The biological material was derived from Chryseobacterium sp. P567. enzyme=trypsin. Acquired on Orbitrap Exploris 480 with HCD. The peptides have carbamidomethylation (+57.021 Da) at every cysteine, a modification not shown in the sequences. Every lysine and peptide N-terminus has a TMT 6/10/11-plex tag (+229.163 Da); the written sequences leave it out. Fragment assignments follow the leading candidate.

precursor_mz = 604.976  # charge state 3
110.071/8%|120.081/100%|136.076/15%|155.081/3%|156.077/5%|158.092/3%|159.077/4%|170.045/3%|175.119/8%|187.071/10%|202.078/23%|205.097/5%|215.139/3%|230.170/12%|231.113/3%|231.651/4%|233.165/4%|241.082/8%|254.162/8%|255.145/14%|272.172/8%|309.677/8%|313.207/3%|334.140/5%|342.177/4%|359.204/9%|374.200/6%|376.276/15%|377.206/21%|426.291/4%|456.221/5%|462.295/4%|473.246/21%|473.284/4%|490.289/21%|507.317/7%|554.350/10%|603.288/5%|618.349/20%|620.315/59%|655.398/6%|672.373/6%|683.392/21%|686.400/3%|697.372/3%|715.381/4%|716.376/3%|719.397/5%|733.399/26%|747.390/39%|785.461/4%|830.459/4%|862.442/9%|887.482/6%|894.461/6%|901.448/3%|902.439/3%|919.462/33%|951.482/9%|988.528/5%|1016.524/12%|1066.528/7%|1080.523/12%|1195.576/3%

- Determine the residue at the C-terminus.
  R (arginine).

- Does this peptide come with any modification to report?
  Yes. Present: oxidation on M1.

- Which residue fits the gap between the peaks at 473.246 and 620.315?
  Here the gap is 147.069, a match for phenylalanine (F) with its residue mass of 147.068.

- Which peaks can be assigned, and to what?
  175.119 is y1, 272.172 is y2, 359.204 is y3, 473.246 is y4, 620.315 is y5, 733.399 is y6, 862.442 is y7, 919.462 is y8, 1066.528 is y9, 1195.576 is y10, 377.206 is b1, 490.289 is b2, 618.349 is b3, 747.390 is b4, 894.461 is b5, 951.482 is b6, 1080.523 is b7, 158.092 is y1-NH3, 254.162 is y2-H2O, 255.145 is y2-NH3, 342.177 is y3-NH3, 456.221 is y4-NH3, 603.288 is y5-NH3, 716.376 is y6-NH3, 901.448 is y8-H2O, 902.439 is y8-NH3, 426.291 is b2-CH4SO, 554.350 is b3-CH4SO, 683.392 is b4-CH4SO, 830.459 is b5-CH4SO, 887.482 is b6-CH4SO, 1016.524 is b7-CH4SO, 462.295 is a2, 719.397 is a4, 159.077 is int. GE-CO, 187.071 is int. GE, 205.097 is int. FG, 334.140 is int. EFG, 120.081 is Imm-F, 230.170 is cleaved tag

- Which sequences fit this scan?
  {"M[Oxidation]LQEFGEIFNSPR": "99%"}

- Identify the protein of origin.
  3'-5' exonuclease (EG352_15405, A0AAD1DWM7, Chryseobacterium indologenes), residues 92 to 104; number of other genes with the same peptide: 2.

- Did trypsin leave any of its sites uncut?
  Zero.

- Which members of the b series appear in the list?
  b1, b2, b3, b4, b5, b6 and b7.

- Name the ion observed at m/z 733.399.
  m/z 733.399 is identified as y6, representing the last 6 residues (IFNSPR), charge 1+.